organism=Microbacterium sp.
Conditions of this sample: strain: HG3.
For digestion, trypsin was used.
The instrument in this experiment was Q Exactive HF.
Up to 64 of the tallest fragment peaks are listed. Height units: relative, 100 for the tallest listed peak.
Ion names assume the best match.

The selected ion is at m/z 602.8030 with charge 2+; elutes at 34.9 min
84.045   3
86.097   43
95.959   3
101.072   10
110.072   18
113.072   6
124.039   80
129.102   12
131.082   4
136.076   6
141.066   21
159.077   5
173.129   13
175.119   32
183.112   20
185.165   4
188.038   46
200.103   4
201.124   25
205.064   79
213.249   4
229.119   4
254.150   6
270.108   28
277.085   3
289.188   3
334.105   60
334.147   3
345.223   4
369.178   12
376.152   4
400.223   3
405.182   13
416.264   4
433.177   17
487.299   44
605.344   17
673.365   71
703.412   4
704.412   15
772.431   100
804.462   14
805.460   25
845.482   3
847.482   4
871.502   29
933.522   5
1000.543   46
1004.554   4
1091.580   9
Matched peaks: 175.119 -> y1 +R, 345.223 -> y3 +GL, 416.264 -> y4 +A, 487.299 -> y5 +A, 673.365 -> y7 +AD, 772.431 -> y8 +V, 871.502 -> y9 +V, 1000.543 -> y10 +E, 205.064 -> b2 +GM(ox), 334.105 -> b3 +E, 433.177 -> b4 +V, 141.066 -> b2-CH4SO, 270.108 -> b3-CH4SO, 369.178 -> b4-CH4SO, 405.182 -> a4, 200.103 -> int(AAG), 201.124 -> int(EV-CO), 229.119 -> int(EV), 277.085 -> int(M(ox)E), 376.152 -> int(M(ox)EV), 84.045 -> immonium E-H2O, 86.097 -> immonium L/I
Proposed peptides:
#1 GM(ox)EVVADAAGLR (99%)
Elemental formula: C49H85N15O18S
Mass error: -0.3 ppm
Intensity explained: 65%
Backbone bonds with an ion: 8 of 11
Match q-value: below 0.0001
Residues the ladder does not order: G1-M2, A6-D7, G10-L11